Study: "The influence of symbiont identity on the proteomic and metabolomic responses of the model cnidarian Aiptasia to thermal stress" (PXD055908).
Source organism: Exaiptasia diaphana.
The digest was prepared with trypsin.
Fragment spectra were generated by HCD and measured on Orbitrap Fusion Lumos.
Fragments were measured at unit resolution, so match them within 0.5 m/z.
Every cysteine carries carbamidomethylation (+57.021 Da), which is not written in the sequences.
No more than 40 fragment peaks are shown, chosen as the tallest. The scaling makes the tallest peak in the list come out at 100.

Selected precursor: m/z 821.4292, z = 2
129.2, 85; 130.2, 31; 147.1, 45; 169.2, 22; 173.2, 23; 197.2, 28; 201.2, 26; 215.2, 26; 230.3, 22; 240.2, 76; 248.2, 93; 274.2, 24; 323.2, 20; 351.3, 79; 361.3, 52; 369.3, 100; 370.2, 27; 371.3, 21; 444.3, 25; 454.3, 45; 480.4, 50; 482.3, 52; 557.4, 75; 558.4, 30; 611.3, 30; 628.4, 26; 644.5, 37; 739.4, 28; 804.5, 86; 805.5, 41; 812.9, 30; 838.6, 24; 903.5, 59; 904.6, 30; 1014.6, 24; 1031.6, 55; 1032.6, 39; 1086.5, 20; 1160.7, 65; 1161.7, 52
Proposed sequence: (pyro)-QKEIEQVCSPVITK
Probability correct: 0.99
Other possibilities: none close
Mods: cyclisation to pyroglutamate on the N-terminus; Elemental formula: C71H120N18O24S; Monoisotopic mass: 1640.8444 Da; Mass error: -0.3 ppm; Share of listed intensity explained: 80%; Bond coverage: 11 of 13; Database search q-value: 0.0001; Protein: Heat shock protein 70 (A0A913Y9W6); Protein's organism: Exaiptasia diaphana; Measured neutral mass: 1640.844 Da; Order taken from the database: Q1-K2, P10-V11
Annotated peaks:
129.2, 85 = y1-H2O; 130.2, 31 = ?; 147.1, 45 = y1; 169.2, 22 = ?; 173.2, 23 = ?; 197.2, 28 = ?; 201.2, 26 = ?; 215.2, 26 = ?; 230.3, 22 = y2-H2O; 240.2, 76 = b2; 248.2, 93 = y2; 274.2, 24 = ?; 323.2, 20 = ?; 351.3, 79 = b3-H2O; 361.3, 52 = y3; 369.3, 100 = b3; 370.2, 27 = b3 13C; 371.3, 21 = ?; 444.3, 25 = ?; 454.3, 45 = a4; 480.4, 50 = ?; 482.3, 52 = b4; 557.4, 75 = y5; 558.4, 30 = y5 13C; 611.3, 30 = b5; 628.4, 26 = y11-H2O 2+; 644.5, 37 = y6; 739.4, 28 = b6; 804.5, 86 = y7; 805.5, 41 = y7 13C; 812.9, 30 = ?; 838.6, 24 = b7; 903.5, 59 = y8; 904.6, 30 = y8 13C; 1014.6, 24 = y9-NH3; 1031.6, 55 = y9; 1032.6, 39 = y9 13C; 1086.5, 20 = ?; 1160.7, 65 = y10; 1161.7, 52 = y10 13C